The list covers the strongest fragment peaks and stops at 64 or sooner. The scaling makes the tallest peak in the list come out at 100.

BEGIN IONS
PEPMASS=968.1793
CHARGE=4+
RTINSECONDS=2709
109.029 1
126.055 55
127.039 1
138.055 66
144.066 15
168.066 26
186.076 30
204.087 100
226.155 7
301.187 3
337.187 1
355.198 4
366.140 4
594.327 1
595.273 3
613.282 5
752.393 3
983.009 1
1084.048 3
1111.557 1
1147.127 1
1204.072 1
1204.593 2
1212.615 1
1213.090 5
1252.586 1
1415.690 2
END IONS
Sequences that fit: none found

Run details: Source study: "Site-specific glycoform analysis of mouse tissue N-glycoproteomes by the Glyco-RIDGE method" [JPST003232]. The sample was obtained from Mus musculus. Recorded for this sample: material: pancreas. The enzyme used for digestion was trypsin. Instrument used: LTQ Orbitrap Velos.